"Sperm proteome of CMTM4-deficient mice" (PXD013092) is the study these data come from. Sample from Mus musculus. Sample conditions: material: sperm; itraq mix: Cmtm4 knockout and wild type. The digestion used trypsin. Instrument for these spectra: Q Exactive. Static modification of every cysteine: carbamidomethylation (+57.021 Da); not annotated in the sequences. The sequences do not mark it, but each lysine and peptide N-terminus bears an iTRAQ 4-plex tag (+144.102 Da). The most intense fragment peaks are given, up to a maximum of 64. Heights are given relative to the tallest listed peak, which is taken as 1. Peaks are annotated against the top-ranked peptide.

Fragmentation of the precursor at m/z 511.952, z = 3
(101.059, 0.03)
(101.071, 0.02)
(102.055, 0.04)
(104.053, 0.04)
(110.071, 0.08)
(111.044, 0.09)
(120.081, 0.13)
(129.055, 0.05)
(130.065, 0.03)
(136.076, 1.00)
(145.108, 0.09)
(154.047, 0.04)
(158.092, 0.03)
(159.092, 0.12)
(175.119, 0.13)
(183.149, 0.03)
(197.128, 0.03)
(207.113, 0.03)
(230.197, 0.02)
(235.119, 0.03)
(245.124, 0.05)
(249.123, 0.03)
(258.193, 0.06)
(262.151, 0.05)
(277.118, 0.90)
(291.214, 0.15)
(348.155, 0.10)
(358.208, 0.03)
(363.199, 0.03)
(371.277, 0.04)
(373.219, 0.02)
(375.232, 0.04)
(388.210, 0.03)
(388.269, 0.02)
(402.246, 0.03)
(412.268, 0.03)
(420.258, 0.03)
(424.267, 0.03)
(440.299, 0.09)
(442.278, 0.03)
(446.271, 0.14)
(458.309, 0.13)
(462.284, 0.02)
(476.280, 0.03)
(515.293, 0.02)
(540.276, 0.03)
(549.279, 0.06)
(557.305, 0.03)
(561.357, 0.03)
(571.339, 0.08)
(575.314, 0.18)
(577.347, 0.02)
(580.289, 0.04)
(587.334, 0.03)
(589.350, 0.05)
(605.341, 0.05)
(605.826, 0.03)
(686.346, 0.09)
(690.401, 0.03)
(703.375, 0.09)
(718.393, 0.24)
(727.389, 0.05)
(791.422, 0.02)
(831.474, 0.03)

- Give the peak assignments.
  175.119 → y1 +R
262.151 → y2 +S
375.232 → y3 +L
446.271 → y4 +A
575.314 → y5 +E
703.375 → y6 +Q
258.193 → b1 +L
371.277 → b2 +L
458.309 → b3 +S
589.350 → b4 +M
718.393 → b5 +E
831.474 → b6 +L
158.092 → y1-NH3
245.124 → y2-NH3
358.208 → y3-NH3
557.305 → y5-H2O
686.346 → y6-NH3
440.299 → b3-H2O
571.339 → b4-H2O
230.197 → a1
561.357 → a4
690.401 → a5
101.071 → immonium Q
102.055 → immonium E
104.053 → immonium M
145.108 → whole tag

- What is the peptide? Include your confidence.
  LLSMELQEALSR
Estimated probability: 0.99

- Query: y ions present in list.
  y1, y2, y3, y4, y5 and y6.

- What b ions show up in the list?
  b1, b2, b3, b4, b5 and b6.